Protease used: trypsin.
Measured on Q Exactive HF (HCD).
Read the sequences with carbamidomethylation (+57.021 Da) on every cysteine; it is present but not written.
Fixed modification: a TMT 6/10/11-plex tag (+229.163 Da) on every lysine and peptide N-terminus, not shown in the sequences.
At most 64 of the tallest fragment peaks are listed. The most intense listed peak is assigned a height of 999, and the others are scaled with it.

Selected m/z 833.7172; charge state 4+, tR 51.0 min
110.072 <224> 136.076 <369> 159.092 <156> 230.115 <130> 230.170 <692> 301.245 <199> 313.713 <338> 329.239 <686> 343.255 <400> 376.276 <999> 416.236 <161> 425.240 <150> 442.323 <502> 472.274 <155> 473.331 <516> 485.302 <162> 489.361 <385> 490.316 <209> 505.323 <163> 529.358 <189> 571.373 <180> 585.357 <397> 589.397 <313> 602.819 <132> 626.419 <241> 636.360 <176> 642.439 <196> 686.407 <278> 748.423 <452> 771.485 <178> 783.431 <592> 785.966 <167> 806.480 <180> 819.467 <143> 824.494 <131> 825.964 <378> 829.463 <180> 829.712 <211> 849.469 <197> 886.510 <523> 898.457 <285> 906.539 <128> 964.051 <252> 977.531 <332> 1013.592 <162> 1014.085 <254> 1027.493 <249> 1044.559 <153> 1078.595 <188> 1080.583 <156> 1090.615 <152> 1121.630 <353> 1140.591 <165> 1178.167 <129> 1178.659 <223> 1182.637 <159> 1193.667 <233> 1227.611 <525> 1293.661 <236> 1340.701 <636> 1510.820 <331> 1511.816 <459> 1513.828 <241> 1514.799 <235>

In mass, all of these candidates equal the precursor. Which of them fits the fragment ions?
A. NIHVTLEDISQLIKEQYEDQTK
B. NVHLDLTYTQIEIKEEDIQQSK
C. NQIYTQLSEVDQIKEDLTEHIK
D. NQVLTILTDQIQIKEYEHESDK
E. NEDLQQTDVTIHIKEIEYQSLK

NQIYTQLSEVDQIKEDLTEHIK, listed as C.

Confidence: almost certain, 99%
Peak identities: 376.276 = y1 +K; 489.361 = y2 +I; 626.419 = y3 +H; 313.713 = y3^2; 485.302 = y6^2 +LTE; 785.966 = y9^2 +KED; 906.539 = y11^2 +QI; 964.051 = y12^2 +D; 1013.592 = y13^2 +V; 1121.630 = y15^2 +SE; 1178.167 = y16^2 +L; 472.274 = b2 +NQ; 585.357 = b3 +I; 748.423 = b4 +Y; 849.469 = b5 +T; 977.531 = b6 +Q; 1090.615 = b7 +L; 829.463 = parent-NH3^4; 110.072 = imm(H); 136.076 = imm(Y); 230.170 = tag ion; 829.712 = parent-NH3^4 iso1; 1178.659 = y16^2 iso1